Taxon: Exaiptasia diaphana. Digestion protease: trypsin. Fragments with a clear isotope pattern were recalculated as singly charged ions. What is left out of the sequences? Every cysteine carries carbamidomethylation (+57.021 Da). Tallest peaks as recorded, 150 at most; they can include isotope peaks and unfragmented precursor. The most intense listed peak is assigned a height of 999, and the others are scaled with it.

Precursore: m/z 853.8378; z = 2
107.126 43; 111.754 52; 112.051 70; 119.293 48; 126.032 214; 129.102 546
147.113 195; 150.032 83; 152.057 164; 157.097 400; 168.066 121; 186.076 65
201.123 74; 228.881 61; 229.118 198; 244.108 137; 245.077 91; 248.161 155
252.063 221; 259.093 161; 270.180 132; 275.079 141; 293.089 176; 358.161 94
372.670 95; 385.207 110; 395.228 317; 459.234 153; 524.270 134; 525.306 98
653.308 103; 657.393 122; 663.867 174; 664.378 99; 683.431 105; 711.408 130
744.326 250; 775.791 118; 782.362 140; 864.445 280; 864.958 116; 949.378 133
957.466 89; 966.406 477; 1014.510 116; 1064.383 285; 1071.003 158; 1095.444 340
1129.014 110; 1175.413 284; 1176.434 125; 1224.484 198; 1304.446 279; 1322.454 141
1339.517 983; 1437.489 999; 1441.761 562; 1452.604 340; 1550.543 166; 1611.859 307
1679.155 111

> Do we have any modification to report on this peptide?
Yes. To report: phosphorylation on S8.

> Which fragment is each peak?
147.113 = y1+ +K | 248.161 = y2+ +T | 395.228 = y3+ +F | 524.270 = y4+ +E | 653.308 = y5+ +E | 782.362 = y6+ +E | 1064.383 = y8+ +DS(+79.97) | 1322.454 = y10+ +EE | 1437.489 = y11+ +D | 775.791 = y12++ +I | 157.097 = b2+ +GV | 270.180 = b3+ +I | 385.207 = b4+ +D | 966.406 = y8-H3PO4+ | 1095.444 = y9-H3PO4+ | 1175.413 = y9-H2O+ | 1224.484 = y10-H3PO4+ | 1304.446 = y10-H2O+ | 1339.517 = y11-H3PO4+ | 1452.604 = y12-H3PO4+ | 129.102 = a2+ | 201.123 = int. ID-CO | 229.118 = int. ID | 245.077 = int. DE | 259.093 = int. EE | 358.161 = int. IDE

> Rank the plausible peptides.
GVIDEEDS(+79.97)EEEFTK (confidence 99%)

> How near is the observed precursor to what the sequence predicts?
Taking 853.8377 as the calculated m/z, the error equals +0.2 ppm.

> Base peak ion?
The signal at m/z 1437.489 is annotated y11+: the last 11 residues (DEEDSEEEFTK), charge 1+.